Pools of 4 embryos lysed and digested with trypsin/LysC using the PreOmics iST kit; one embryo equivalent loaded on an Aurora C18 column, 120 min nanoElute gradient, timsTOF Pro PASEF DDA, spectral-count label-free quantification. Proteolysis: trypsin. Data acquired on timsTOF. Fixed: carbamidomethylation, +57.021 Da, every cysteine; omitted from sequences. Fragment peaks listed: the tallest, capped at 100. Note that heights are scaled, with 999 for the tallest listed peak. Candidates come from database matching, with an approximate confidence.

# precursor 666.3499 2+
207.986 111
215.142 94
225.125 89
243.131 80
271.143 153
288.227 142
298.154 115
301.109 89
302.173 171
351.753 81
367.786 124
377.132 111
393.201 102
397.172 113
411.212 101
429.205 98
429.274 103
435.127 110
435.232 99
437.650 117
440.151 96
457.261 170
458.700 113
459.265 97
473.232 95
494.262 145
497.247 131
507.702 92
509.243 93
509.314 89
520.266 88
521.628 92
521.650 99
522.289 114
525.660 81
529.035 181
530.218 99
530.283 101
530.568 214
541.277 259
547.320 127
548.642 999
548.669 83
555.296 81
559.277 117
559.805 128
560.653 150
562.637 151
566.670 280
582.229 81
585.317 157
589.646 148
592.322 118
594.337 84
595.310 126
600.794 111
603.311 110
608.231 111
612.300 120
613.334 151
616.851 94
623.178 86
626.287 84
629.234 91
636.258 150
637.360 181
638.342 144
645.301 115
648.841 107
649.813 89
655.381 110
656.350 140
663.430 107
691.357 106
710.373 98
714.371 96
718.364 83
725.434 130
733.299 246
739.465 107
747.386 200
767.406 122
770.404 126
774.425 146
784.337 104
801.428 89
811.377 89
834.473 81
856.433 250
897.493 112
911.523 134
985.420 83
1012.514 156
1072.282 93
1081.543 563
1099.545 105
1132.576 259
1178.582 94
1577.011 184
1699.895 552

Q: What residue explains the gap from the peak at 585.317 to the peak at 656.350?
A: Measured gap 71.033 versus residue mass 71.037: a match to alanine (A).

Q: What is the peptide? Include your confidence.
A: LETIQAQLDSLT
Reliability: 99%

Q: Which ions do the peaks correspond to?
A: 225.125 = b2-18; 243.131 = b2; 302.173 = y3-18; 457.261 = b4; 530.283 = y5-18; 585.317 = b5; 638.342 = b6-18; 656.350 = b6; 747.386 = y7; 897.493 = b8; 1012.514 = b9; 1081.543 = b10-18; 1099.545 = b10

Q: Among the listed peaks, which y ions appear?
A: y7.

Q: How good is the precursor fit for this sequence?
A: Referenced to the computed m/z of 666.3563, the error is -9.6 ppm.

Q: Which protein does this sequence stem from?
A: COMM domain containing 10 (COMMD10, A4FUB5), residues 191 to 202.

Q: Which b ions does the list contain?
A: b2, b4, b5, b6, b8, b9 and b10.